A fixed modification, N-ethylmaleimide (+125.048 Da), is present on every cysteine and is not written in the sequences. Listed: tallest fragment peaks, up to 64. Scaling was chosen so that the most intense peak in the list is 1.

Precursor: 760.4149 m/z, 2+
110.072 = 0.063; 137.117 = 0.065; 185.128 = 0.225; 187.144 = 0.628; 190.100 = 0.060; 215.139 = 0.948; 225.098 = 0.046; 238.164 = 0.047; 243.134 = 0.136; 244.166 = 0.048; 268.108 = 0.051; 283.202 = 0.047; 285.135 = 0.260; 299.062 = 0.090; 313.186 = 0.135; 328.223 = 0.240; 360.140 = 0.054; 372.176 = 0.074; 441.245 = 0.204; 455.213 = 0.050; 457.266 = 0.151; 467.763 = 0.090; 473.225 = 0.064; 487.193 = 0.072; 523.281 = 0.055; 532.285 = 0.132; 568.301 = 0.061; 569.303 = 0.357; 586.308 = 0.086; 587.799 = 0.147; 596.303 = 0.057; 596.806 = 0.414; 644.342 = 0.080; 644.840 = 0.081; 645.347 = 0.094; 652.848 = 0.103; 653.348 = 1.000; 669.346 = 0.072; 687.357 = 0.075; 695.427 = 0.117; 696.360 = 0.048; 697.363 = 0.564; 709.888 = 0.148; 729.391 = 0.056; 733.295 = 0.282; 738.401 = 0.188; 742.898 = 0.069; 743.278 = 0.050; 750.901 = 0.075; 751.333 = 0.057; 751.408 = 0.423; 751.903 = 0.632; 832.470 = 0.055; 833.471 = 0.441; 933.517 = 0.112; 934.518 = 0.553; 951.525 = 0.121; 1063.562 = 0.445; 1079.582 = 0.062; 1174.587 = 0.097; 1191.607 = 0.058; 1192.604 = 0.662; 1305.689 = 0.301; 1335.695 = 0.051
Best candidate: TLIEETK[+8.0142]QQQQR[+10.0083]
Confidence in the match: confident
PTMs: a heavy SILAC label on K7 and a heavy SILAC label on R12
Formula: C50[13C]12H108N14[15N]6O23
Precursor mass error: +2.1 ppm
Bonds covered: 11 of 11
Protein match: ATPase family AAA domain-containing protein 3A homolog (bor, Q9VEX6)
Organism: Drosophila melanogaster
Residues the ladder does not order: none
Fragment ions: 185.13 (y1), 187.14 (a2), 215.14 (b2), 238.16 (internal TK[+8.0142]), 243.13 (internal IE), 313.19 (y2), 328.22 (b3), 360.14 (internal EET), 372.18 (internal IEE), 441.25 (y3), 457.27 (b4), 467.76 (y7 2+), 473.23 (internal IEET), 523.28 (y8-H2O 2+), 532.29 (y8 2+), 568.30 (b5-H2O), 569.30 (y4), 586.31 (b5), 587.80 (y9-H2O 2+), 596.81 (y9 2+), 644.34 (y10-H2O 2+), 644.84 (y10-NH3 2+), 645.35 (y10-NH3 2+ iso1), 653.35 (y10 2+), 669.35 (b6-H2O), 687.36 (b6), 697.36 (y5), 709.89 (y11 2+), 751.41 (p-H2O 2+), 751.90 (p-NH3 2+), 833.47 (y6), 933.52 (b8-H2O), 934.52 (y7), 951.53 (b8), 1063.56 (y8), 1079.58 (b9), 1174.59 (y9-H2O), 1192.60 (y9), 1305.69 (y10), 1335.70 (b11)

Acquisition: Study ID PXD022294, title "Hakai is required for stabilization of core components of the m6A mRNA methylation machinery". This one is from Drosophila melanogaster. The study asks how the E3 ubiquitin ligase Hakai contributes to the m6A mRNA methyltransferase complex in Drosophila S2R+ cells. Proteome analyses compared Hakai-depleted cells with lacZ dsRNA control cells using SILAC forward and reverse label swaps, and label-free proteomes were acquired for control knockdowns. Proteolysis: trypsin. Instrument: Q Exactive Plus (fragmentation by HCD).